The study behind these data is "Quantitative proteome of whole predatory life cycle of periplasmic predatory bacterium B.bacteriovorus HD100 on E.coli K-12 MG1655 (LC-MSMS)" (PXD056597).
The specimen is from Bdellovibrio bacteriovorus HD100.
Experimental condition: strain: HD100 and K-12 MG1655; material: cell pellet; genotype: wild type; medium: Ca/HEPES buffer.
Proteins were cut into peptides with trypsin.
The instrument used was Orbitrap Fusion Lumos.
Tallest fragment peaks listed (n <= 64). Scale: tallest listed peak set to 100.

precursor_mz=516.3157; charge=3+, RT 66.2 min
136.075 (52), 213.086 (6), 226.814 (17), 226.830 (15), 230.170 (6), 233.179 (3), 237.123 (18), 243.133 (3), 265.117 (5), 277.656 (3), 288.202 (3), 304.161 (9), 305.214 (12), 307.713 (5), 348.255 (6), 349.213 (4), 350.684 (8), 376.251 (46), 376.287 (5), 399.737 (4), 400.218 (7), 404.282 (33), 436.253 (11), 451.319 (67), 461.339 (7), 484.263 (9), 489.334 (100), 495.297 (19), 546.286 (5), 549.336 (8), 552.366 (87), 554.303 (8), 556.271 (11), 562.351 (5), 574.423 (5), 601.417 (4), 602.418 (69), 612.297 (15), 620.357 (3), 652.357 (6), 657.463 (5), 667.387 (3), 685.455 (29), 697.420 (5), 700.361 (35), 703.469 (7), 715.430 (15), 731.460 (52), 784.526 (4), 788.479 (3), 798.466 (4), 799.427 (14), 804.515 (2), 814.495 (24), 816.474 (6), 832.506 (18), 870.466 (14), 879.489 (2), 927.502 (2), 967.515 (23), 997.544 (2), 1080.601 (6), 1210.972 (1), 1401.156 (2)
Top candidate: [TMTpro]-AILETYTK[TMTpro]
Match probability: 0.99
Mods: a TMTpro tag on the N-terminus and a TMTpro tag on K8
Elemental formula: C59[13C]14H121N11[15N]4O20
Mass error: -0.7 ppm
Protein's organism: Bdellovibrio bacteriovorus
Matched peaks:
136.075 52 Imm-Y
213.086 6 unassigned
226.814 17 unassigned
226.830 15 unassigned
230.170 6 unassigned
233.179 3 unassigned
237.123 18 int TY-CO
243.133 3 int LE
265.117 5 int TY
277.656 3 unassigned
288.202 3 unassigned
304.161 9 unassigned
305.214 12 intact tag
307.713 5 unassigned
348.255 6 a1
349.213 4 y3-H2O++
350.684 8 unassigned
376.251 46 b1
376.287 5 unassigned
399.737 4 y4-H2O++
400.218 7 unassigned
404.282 33 unassigned
436.253 11 unassigned
451.319 67 y1
461.339 7 a2
484.263 9 unassigned
489.334 100 b2
495.297 19 unassigned
546.286 5 unassigned
549.336 8 unassigned
552.366 87 y2
554.303 8 unassigned
556.271 11 unassigned
562.351 5 unassigned
574.423 5 a3
601.417 4 unassigned
602.418 69 b3
612.297 15 unassigned
620.357 3 unassigned
652.357 6 unassigned
657.463 5 unassigned
667.387 3 unassigned
685.455 29 unassigned
697.420 5 y3-H2O
700.361 35 unassigned
703.469 7 a4
715.430 15 y3
731.460 52 b4
784.526 4 unassigned
788.479 3 unassigned
798.466 4 y4-H2O
799.427 14 unassigned
804.515 2 a5
814.495 24 b5-H2O
816.474 6 y4
832.506 18 b5
870.466 14 unassigned
879.489 2 unassigned
927.502 2 y5-H2O
967.515 23 unassigned
997.544 2 unassigned
1080.601 6 unassigned
1210.972 1 unassigned
1401.156 2 unassigned